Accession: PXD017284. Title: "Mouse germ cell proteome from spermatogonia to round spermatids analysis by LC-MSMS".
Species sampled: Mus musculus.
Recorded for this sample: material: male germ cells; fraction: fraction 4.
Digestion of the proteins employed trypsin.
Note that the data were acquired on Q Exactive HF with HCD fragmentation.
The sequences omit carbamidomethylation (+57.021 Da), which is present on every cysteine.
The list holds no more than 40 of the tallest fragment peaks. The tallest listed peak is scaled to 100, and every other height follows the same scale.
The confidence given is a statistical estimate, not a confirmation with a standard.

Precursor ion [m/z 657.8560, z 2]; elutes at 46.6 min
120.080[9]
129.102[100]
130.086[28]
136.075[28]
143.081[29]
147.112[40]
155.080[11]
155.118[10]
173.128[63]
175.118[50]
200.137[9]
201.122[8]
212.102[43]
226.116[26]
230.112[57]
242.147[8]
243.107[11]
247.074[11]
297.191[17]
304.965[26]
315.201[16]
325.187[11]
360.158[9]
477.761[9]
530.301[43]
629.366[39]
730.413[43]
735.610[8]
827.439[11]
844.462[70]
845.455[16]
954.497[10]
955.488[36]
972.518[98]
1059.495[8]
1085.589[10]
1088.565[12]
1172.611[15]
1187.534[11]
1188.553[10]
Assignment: AASIQNTVQNLR
Reliability: very high, 99%
Molecular formula: C54H95N19O19 | Calculated mass: 1313.7052 Da | Intensity explained: 61% | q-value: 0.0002 | Source protein: Sentrin-specific protease 7 (Senp7, Q8BUH8) | Location: 930-941 | Neutral mass: 1313.697 Da
Peak identities:
120.080[9] (?)
129.102[100] (?)
130.086[28] (?)
136.075[28] (?)
143.081[29] (b2)
147.112[40] (?)
155.080[11] (?)
155.118[10] (?)
173.128[63] (internal-SI-CO)
175.118[50] (y1)
200.137[9] (?)
201.122[8] (internal-SI)
212.102[43] (b3-H2O)
226.116[26] (?)
230.112[57] (b3)
242.147[8] (internal-IQ)
243.107[11] (internal-QN)
247.074[11] (?)
297.191[17] (?)
304.965[26] (?)
315.201[16] (?)
325.187[11] (b4-H2O)
360.158[9] (?)
477.761[9] (y8-H2O 2+)
530.301[43] (y4)
629.366[39] (y5)
730.413[43] (y6)
735.610[8] (?)
827.439[11] (y7-NH3)
844.462[70] (y7)
845.455[16] (?)
954.497[10] (y8-H2O)
955.488[36] (y8-NH3)
972.518[98] (y8)
1059.495[8] (?)
1085.589[10] (y9)
1088.565[12] (?)
1172.611[15] (?)
1187.534[11] (?)
1188.553[10] (?)